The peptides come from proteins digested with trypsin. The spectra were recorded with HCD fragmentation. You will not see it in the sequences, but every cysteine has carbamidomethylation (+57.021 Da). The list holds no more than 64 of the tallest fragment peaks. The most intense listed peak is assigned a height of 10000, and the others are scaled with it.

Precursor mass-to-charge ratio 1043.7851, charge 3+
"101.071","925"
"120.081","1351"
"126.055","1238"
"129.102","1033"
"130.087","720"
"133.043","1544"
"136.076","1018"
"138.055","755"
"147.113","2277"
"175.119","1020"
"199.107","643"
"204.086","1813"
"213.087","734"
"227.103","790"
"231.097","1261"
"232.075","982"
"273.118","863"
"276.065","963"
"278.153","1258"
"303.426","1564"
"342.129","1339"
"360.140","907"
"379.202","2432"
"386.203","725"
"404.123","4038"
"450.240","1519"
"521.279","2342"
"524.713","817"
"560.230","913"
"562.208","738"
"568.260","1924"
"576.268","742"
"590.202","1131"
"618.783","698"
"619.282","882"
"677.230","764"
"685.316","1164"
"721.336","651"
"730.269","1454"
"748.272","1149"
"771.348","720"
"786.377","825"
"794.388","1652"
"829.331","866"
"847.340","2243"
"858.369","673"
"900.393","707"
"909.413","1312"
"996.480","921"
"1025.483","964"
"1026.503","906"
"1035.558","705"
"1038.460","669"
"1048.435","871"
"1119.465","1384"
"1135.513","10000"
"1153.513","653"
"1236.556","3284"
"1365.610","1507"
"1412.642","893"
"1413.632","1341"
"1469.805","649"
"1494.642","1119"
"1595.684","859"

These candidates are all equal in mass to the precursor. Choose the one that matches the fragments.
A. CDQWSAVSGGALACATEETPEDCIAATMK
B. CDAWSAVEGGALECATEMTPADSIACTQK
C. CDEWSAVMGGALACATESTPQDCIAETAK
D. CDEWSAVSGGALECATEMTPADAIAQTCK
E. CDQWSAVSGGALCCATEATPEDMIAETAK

Option: A; peptide: CDQWSAVSGGALACATEETPEDCIAATMK. Matched fragment ions of the b and y series: 22 for A, 2 for B, 2 for C, 2 for D and 9 for E.

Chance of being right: 0.99
Peaks accounted for: {"1135.513": "y10", "404.123": "b3", "1236.556": "y11", "379.202": "y3", "521.279": "y5", "147.113": "y1", "847.340": "b7", "568.260": "y10^2+", "794.388": "y7", "133.043": "a1", "450.240": "y4", "1365.610": "y12", "730.269": "b6-H2O", "1119.465": "b11", "342.129": "internal PED", "909.413": "y8", "231.097": "internal TE", "278.153": "y2", "748.272": "b6", "590.202": "b4", "1494.642": "y13", "129.102": "y1-H2O", "232.075": "internal AC", "276.065": "b2", "101.071": "immonium Q", "360.140": "internal TEE", "619.282": "y11^2+ M+1", "829.331": "b7-H2O", "273.118": "internal SGGA", "1595.684": "y14", "227.103": "internal PE", "677.230": "b5", "562.208": "a4", "213.087": "internal TE-H2O", "130.087": "y1-NH3", "618.783": "y11^2+", "1038.460": "y9", "199.107": "internal TP"}